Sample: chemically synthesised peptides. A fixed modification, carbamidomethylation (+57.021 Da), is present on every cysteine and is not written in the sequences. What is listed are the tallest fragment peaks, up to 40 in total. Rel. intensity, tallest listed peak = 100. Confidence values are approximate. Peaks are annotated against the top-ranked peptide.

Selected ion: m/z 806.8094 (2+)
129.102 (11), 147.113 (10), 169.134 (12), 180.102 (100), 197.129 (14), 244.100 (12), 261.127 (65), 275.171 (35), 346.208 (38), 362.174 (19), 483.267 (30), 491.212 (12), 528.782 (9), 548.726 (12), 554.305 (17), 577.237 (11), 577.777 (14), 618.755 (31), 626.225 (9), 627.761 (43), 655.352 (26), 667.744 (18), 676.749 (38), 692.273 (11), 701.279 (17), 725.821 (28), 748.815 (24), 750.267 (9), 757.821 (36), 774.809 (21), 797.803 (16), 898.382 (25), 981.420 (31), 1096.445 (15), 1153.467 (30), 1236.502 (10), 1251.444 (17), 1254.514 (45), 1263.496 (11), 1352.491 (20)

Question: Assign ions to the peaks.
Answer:
y1-H2O: 129.102
y1: 147.113
b2-CH4SO: 197.129
b2: 261.127
y3: 275.171
y4: 346.208
b3: 362.174
y5: 483.267
y9-H3PO4++: 491.212
y10-H3PO4++: 548.726
y6: 554.305
y11-H3PO4++: 577.237
y11++: 626.225
y12-H3PO4++: 627.761
y7: 655.352
y12-H2O++: 667.744
y12++: 676.749
y13-H3PO4++: 701.279
y13++: 750.267
precursor-H3PO4++: 757.821
precursor-CH4SO++: 774.809
precursor-H2O++: 797.803
y8: 898.382
y9-H3PO4: 981.420
y10-H3PO4: 1096.445
y11-H3PO4: 1153.467
y11: 1251.444
y12-H3PO4: 1254.514
y12: 1352.491

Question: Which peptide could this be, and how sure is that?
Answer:
  LM(ox)TGDT(ph)Y(ph)TAHAGAK [very likely]

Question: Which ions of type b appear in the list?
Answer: b2 and b3.

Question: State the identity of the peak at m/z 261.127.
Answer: At m/z 261.127 the ion is b2, which denotes the first 2 residues (LM), charge 1+.